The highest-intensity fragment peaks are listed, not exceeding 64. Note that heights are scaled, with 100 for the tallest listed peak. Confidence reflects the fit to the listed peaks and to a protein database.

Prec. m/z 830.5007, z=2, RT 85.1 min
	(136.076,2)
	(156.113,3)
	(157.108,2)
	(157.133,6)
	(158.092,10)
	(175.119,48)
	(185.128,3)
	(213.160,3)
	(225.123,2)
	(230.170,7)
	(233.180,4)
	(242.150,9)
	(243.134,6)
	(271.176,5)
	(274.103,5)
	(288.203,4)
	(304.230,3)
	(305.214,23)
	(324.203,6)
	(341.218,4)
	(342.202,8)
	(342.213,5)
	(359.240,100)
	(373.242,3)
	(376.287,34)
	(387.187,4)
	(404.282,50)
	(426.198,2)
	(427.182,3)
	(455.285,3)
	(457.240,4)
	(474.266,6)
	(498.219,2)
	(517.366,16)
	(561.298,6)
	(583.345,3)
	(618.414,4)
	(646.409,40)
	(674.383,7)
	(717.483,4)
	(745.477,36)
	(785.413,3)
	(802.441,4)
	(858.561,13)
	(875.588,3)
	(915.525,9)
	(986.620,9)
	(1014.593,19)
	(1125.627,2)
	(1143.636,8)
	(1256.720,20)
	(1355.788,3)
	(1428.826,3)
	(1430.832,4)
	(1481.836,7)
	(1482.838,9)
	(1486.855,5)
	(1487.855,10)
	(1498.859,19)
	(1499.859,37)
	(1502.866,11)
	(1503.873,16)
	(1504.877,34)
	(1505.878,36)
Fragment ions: 359.240 (y3), 404.282 (b1), 175.119 (y1), 646.409 (b3), 745.477 (b4), 376.287 (a1), 305.214 (cleaved tag), 1256.720 (y11), 1014.593 (y9), 517.366 (b2), 858.561 (b5), 158.092 (y1-NH3), 915.525 (y8), 242.150 (int LQ), 986.620 (b6), 1143.636 (y10), 342.202 (int LEV), 674.383 (y6), 157.133 (int AL-CO), 243.134 (int LE), 474.266 (y4), 561.298 (y5), 271.176 (y2-NH3), 274.103 (int SDA), 342.213 (y3-NH3), 288.203 (y2), 457.240 (y4-NH3), 341.218 (int VLQ), 618.414 (a3), 802.441 (y7), 717.483 (a4), 387.187 (int LSDA), 185.128 (int AL), 785.413 (y7-NH3), 455.285 (int LEVL), 213.160 (int VL), 157.108 (y1-H2O), 225.123 (int LE-H2O), 1125.627 (y10-H2O)
Shortlist:
1) (tmtpro)-VLEVLQLSDALR - almost certain, 99%
Intensity explained: 70%; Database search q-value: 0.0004; Observed mass: 1658.987 Da

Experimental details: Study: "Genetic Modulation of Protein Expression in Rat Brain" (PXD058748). This one is from Rattus norvegicus. Sample conditions: material: whole brain. The peptides result from digestion with trypsin. The measurements used Orbitrap Fusion as the mass spectrometer and HCD for fragmentation.